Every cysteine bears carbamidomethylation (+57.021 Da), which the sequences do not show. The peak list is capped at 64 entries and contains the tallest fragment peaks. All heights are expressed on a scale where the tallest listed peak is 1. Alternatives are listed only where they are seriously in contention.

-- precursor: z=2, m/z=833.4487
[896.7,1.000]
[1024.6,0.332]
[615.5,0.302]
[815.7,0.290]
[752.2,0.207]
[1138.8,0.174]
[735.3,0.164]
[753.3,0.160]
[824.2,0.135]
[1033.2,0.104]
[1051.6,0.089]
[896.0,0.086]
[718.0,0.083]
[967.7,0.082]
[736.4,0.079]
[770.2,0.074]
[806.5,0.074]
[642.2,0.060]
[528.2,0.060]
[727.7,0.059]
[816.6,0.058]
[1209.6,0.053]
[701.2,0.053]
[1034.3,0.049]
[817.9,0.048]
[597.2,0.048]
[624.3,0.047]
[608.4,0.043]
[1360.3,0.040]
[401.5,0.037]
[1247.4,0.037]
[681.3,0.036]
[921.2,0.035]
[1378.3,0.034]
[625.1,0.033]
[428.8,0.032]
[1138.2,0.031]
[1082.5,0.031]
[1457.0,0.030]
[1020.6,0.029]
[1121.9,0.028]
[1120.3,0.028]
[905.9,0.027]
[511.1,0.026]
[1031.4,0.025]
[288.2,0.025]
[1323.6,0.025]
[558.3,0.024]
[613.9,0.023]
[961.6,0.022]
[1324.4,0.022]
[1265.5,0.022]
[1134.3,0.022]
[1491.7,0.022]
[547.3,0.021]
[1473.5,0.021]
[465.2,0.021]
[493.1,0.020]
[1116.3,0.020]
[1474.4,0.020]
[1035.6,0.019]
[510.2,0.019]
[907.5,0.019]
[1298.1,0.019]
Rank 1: [Acetyl]-GNENANGAPAITLLIR
Certainty: low
Neutral mass: 1664.883 Da
Explained peaks:
- y2, 288.2
- y3, 401.5
- b5-H2O, 510.2
- b5-NH3, 511.1
- b5, 528.2
- y5, 615.5
- b6-H2O, 624.3
- b6, 642.2
- b7-H2O, 681.3
- y14-H2O++, 718.0
- b8-H2O, 752.2
- b8, 770.2
- precursor-H2O++, 824.2
- y8, 896.7
- y9, 967.7
- y10, 1024.6
- b11, 1051.6
- y11, 1138.8
- b13, 1265.5
- b15, 1491.7

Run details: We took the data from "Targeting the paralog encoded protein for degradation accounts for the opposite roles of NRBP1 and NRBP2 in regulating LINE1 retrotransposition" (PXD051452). The sample was prepared from Homo sapiens. Sample details: strain: MCF-7; material: cells; extract: immunoprecipitate, in-gel trypsin digest. Peptides were produced with trypsin as the protease. Fragment m/z values are accurate only to about 0.5.